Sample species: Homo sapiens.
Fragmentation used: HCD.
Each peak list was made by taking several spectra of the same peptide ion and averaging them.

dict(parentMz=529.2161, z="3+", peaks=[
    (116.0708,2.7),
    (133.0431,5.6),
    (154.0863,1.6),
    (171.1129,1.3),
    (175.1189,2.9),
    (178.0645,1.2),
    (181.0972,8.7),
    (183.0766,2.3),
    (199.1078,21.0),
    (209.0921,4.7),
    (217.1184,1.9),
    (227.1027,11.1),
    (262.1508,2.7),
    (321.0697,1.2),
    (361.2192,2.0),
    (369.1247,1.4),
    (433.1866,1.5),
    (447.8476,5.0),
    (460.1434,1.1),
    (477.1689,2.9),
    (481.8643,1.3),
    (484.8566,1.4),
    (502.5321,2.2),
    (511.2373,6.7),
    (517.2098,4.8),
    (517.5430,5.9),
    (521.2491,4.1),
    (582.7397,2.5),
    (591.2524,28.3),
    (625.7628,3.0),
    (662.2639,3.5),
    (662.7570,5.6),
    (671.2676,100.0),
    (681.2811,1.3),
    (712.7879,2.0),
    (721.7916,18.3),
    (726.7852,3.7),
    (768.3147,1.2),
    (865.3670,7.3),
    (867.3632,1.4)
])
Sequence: [Acetyl]-TTC[Carbamidomethyl]C[Carbamidomethyl]RPSC[Carbamidomethyl]C[Carbamidomethyl]VSR
Probability correct: 99%
Also possible: nothing close
Mods: acetylation on the N-terminus, carbamidomethylation on C3, carbamidomethylation on C4, carbamidomethylation on C8 and carbamidomethylation on C9
Elemental formula: C58H100N22O22S4
Calculated monoisotopic mass: 1584.6265 Da
Cleavages seen: 11 of 11
Protein match: Keratin-associated protein 4-4 (KRTAP4-4, Q9BYR3)
Residues: 143-154
Fragment assignments: 116.07 [a1], 133.04 [imm(C(cam))], 175.12 [y1], 217.12 [a2], 227.10 [b2-H2O], 262.15 [y2], 321.07 [int(C[Carbamidomethyl]C[Carbamidomethyl])], 361.22 [y3], 433.19 [y7 2+], 447.85 [y10 3+], 477.17 [int(C[Carbamidomethyl]C[Carbamidomethyl]R)], 511.24 [y8 2+], 521.25 [y4], 582.74 [y9-NH3 2+], 591.25 [y9 2+], 662.26 [y10-H2O 2+], 662.76 [y10-H2O 2+ isotope], 671.27 [y10 2+], 681.28 [y5], 712.79 [y11-H2O 2+], 721.79 [y11 2+], 768.31 [y6], 865.37 [y7]